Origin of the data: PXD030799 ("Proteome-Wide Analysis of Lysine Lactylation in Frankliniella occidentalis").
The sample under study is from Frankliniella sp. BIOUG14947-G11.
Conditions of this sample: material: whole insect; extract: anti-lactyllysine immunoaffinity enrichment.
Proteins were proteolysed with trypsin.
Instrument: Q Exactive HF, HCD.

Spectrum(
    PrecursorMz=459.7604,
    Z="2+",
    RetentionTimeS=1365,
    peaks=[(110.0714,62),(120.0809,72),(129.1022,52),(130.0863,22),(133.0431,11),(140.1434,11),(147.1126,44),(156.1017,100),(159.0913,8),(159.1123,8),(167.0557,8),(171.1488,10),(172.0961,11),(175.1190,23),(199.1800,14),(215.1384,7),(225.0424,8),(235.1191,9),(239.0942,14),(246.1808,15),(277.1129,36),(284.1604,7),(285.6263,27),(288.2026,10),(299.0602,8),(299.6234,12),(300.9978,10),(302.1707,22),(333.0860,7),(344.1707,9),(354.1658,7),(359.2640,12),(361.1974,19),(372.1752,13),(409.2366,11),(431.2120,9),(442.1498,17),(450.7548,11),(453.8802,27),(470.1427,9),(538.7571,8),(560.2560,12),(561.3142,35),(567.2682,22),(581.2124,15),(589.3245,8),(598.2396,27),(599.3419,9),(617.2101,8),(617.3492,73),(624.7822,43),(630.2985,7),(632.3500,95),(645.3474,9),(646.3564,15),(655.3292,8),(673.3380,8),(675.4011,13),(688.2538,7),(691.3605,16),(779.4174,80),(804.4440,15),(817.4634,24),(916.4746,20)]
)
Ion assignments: 147.1126 y1, 246.1808 y2, 359.2640 y3, 617.3492 y5, 817.4634 y6, 409.2366 y6^2, 302.1707 b2, 431.2120 b3, 560.2560 b4, 673.3380 b5, 129.1022 y1-H2O, 130.0863 y1-NH3, 599.3419 y5-H2O, 284.1604 b2-H2O, 655.3292 b5-H2O, 645.3474 a5, 450.7548 prec-H2O^2, 354.1658 int EEL-H2O, 372.1752 int EEL
Peptide call: TK(+72.02)EELVK (strong, 90%)
Modified residues: lactylation on K2; Molecular formula: C40H71N9O15; Calculated mass: 917.5070 Da; Protein match: Large ribosomal subunit protein eL14 (LOC113212243, A0A6J1T0R6); Neutral mass: 917.506 Da; Stretches of unproven order: none